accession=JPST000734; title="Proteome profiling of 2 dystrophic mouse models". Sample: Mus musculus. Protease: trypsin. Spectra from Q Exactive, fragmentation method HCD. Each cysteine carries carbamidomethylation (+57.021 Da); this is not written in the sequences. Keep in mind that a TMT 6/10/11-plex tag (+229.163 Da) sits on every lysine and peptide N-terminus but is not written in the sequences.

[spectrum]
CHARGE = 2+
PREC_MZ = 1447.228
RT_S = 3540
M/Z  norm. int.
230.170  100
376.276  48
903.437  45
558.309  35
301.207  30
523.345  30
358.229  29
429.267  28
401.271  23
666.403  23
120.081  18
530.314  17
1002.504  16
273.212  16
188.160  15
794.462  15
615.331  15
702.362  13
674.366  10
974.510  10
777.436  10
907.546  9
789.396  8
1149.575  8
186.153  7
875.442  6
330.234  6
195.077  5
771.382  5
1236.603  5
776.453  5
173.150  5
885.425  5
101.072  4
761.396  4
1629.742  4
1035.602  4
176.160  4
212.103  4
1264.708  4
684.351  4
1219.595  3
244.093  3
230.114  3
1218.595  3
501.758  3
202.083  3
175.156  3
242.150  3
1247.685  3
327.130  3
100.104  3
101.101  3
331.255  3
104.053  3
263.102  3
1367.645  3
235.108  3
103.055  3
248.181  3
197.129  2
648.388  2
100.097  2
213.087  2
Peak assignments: 376.276: y1+ | 523.345: y2+ | 666.403: y3+ | 794.462: y4+ | 907.546: y5+ | 1035.602: y6+ | 1264.708: y8+ | 301.207: b1+ | 358.229: b2+ | 429.267: b3+ | 558.309: b4+ | 615.331: b5+ | 702.362: b6+ | 789.396: b7+ | 903.437: b8+ | 1002.504: b9+ | 1149.575: b10+ | 1236.603: b11+ | 1367.645: b12+ | 1629.742: b14+ | 648.388: y3-H2O+ | 776.453: y4-H2O+ | 777.436: y4-NH3+ | 1247.685: y8-NH3+ | 684.351: b6-H2O+ | 771.382: b7-H2O+ | 885.425: b8-H2O+ | 1218.595: b11-H2O+ | 273.212: a1+ | 330.234: a2+ | 401.271: a3+ | 530.314: a4+ | 674.366: a6+ | 761.396: a7+ | 875.442: a8+ | 974.510: a9+ | 202.083: SN internal | 212.103: QT-H2O internal | 230.114: QT internal | 235.108: FS internal | 242.150: QI internal | 244.093: DQ internal | 263.102: FD internal | 101.072: immonium Q | 104.053: immonium M | 120.081: immonium F | 230.170: intact tag | 1219.595: b11-H2O+ iso1
Call: AGAEGSSNVFSMFDQTQIQE(me)FK (very likely)
Modified residues: methylation on E20
Calculated mass: 2892.4370 Da
Explained intensity: 91%
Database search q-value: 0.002
From protein: Myosin regulatory light chain 11 (Myl11, P97457)
Location: 10-31
Stretches of unproven order: F13-D14, Q15-T16